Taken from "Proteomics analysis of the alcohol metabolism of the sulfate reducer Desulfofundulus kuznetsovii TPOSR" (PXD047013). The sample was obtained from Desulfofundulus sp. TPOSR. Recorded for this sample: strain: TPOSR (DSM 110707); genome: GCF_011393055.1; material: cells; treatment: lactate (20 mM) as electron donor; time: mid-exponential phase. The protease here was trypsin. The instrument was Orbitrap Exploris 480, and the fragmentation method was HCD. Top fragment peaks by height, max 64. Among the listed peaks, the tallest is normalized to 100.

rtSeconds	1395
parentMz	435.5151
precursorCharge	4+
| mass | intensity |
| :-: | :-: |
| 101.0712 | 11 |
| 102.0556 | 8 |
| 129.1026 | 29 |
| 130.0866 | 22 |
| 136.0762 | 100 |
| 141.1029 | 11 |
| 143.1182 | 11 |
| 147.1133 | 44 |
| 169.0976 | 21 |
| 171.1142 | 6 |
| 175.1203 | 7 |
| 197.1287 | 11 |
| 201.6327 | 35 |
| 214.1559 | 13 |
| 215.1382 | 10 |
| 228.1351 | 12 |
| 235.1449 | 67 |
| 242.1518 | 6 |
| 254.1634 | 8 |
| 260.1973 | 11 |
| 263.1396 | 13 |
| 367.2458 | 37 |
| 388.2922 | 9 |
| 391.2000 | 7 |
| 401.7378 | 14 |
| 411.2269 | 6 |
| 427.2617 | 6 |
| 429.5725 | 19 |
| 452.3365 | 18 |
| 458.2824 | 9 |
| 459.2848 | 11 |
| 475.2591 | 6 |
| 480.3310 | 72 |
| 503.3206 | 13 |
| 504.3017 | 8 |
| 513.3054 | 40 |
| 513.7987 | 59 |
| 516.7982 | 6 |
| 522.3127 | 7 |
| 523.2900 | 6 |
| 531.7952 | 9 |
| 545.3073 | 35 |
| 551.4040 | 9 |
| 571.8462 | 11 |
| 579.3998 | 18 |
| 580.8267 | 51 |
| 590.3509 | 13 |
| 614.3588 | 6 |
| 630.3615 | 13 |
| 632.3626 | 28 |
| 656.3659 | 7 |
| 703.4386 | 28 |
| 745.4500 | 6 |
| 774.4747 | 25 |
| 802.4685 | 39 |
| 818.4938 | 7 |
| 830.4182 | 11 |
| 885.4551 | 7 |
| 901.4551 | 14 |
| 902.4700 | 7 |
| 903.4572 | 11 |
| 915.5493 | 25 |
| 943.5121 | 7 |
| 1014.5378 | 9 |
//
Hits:
  RPLLVAGDVYRPAAIK: confident, 99%
Formula: C80H135N23O20
Monoisotopic mass: 1738.0254 Da
Mass error: +3.4 ppm
Intensity explained: 42%
Backbone bonds with an ion: 10 of 15
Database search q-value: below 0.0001
Protein: Signal recognition particle protein (ffh, A0A6N7IRU8)
Residues: 131-146
Order taken from the database: R1-P2, Y10-A14
Peak identities:
* 136.0762 = immonium Y
* 480.3310 = b4
* 580.8267 = y11^2
* 147.1133 = y1
* 367.2458 = b3
* 545.3073 = y10^2
* 129.1026 = y1-H2O
* 130.0866 = y1-NH3
* 579.3998 = b5
* 452.3365 = a4
* 630.3615 = y12^2
* 228.1351 = internal VAG
* 459.2848 = y8^2
* 260.1973 = y2
* 551.4040 = a5
* 254.1634 = b2
* 175.1203 = b3-H2O^2
* 818.4938 = y7
* 516.7982 = y9^2
Apparently also in the isolation window: YVQLGLEDKIK [z=3] - b2 263.1396, y3 388.2922, b3 391.2000, y4 503.3206, y5 632.3626, y6 745.4500, y7 802.4685, y8 915.5493